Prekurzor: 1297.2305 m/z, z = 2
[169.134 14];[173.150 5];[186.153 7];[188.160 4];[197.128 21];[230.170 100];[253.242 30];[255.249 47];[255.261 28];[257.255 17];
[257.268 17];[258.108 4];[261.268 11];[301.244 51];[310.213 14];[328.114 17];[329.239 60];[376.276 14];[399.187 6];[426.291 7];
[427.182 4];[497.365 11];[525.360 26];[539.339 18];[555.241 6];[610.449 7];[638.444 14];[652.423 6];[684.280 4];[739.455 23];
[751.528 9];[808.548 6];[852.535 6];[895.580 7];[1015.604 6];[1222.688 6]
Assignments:
169.134 int. PV-CO
197.128 int. PV
230.170 intact tag
258.108 int. QE
301.244 a1+
310.213 int. PVI
328.114 int. PDD
329.239 b1+
376.276 y1+
426.291 b2+
427.182 int. PDDV
497.365 a3+
525.360 b3+
539.339 y2+
555.241 int. PDDVQ
610.449 a4+
638.444 b4+
652.423 y3+
684.280 int. PDDVQE
739.455 y4+
751.528 b5+
808.548 b6+
852.535 y5+
895.580 b7+
1015.604 y6+
1222.688 b10+
Best candidate: [TMT6plex]-VPVILGSPDDVQEYISIYK[TMT6plex] [99%]
Chemical formula: C115[13C]8H195N23[15N]2O35; Calculated monoisotopic mass: 2592.4457 Da; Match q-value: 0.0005; Residues the ladder does not order: P8-D10, V11-E13

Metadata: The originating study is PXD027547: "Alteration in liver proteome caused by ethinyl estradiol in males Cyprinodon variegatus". The sample comes from Cyprinodon variegatus. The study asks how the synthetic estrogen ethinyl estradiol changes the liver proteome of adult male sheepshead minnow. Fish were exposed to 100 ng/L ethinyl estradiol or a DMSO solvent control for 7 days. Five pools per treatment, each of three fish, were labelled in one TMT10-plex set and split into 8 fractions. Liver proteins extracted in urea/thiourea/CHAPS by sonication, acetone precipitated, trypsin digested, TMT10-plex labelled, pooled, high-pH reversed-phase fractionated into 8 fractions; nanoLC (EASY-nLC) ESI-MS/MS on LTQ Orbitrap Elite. The sample: run type: fraction series; material: liver; sex: male; TMT mix: 5 ethinyl estradiol 100 ng/L pools and 5 solvent control (DMSO) pools; time: 7 days exposure. Enzyme: trypsin. Note that the instrument was LTQ Orbitrap Elite.